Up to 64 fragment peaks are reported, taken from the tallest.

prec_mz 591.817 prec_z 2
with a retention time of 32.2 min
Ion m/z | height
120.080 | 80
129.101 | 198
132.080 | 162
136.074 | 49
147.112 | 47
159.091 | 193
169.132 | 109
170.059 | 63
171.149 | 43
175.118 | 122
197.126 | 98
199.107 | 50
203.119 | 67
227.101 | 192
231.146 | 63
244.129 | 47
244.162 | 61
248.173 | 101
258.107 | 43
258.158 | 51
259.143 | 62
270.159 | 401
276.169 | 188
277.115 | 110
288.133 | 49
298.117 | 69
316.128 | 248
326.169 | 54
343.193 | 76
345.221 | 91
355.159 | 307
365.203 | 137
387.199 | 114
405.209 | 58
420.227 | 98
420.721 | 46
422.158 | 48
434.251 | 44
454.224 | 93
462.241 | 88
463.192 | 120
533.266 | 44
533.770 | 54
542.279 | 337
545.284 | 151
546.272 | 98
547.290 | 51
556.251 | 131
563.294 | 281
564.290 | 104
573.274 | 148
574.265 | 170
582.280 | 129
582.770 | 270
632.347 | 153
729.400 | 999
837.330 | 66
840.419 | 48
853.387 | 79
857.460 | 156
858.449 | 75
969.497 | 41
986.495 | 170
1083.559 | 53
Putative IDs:
  VPEQPPVNFR	99%
PTMs: none
Calculated monoisotopic mass: 1181.6193 Da
Matched intensity: 38%
Backbone bonds with an ion: 6 of 9
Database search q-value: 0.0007
From protein: Coronin-7 (pod-1, K8ESK9)
Protein positions: 563-572
Species: Caenorhabditis elegans
Measured neutral mass: 1181.619 Da
Residues whose order the peaks leave open: P6-F9
Peak identities: 175.118 = y1, 632.347 = y5, 729.400 = y6, 365.203 = y6^2, 857.460 = y7, 986.495 = y8, 1083.559 = y9, 542.279 = y9^2, 197.126 = b2, 326.169 = b3, 454.224 = b4, 840.419 = y7-NH3, 420.721 = y7-NH3^2, 533.770 = y9-NH3^2, 533.266 = b5-H2O, 169.132 = a2, 355.159 = internal-PEQ, 120.080 = imm. F

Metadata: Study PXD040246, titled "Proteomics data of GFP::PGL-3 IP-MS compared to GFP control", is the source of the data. Origin (species): Caenorhabditis elegans. Sample details: material: embryos; treatment: heat stress (26 °C); extract: GFP-Trap immunoprecipitation. Protease for the digest: trypsin. Instrument and fragmentation method: Orbitrap Exploris 480, HCD.